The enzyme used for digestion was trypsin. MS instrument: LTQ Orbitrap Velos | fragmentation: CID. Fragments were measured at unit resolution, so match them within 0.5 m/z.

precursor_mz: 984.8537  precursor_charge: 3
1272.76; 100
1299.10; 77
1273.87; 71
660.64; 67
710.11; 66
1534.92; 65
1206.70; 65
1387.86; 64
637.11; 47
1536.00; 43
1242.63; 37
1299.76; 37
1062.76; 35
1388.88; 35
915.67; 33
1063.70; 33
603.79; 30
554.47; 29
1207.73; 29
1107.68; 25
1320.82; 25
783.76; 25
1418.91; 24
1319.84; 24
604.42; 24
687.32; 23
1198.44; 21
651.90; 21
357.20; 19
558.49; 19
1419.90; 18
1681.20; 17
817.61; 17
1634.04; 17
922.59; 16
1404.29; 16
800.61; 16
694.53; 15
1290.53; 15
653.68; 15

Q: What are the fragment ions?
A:
1272.76: y11
1299.10: b23++
1273.87: y11 13C
660.64: b12++
710.11: b13++
1534.92: y13
1206.70: b11
1387.86: y12
637.11: y11++
1536.00: y13 13C
1062.76: y9
1388.88: y12 13C
915.67: y8
603.79: b11++
554.47: b10++
1207.73: b11 13C
1107.68: b10
1320.82: b12 13C
783.76: b14++
1418.91: b13
1319.84: b12
687.32: y6
1198.44: b21++
357.20: y3
558.49: y5
1419.90: b13 13C
817.61: y14++
1634.04: y14
922.59: b8
800.61: y7
694.53: b6

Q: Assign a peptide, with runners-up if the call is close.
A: HLLNSELDQGVLVFDPIFDLESNPLK 99%

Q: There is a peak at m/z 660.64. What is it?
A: The identity of the m/z 660.64 peak is b12++: the first 12 residues (HLLNSELDQGVL), charge 2+.

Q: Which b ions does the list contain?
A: b6, b8, b10, b11, b12, b13, b14, b21 and b23.

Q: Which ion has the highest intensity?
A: The peak at m/z 1272.76 comes from y11, that is, the last 11 residues (PIFDLESNPLK), charge 1+.

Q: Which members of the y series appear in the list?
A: y3, y5, y6, y7, y8, y9, y11, y12, y13 and y14.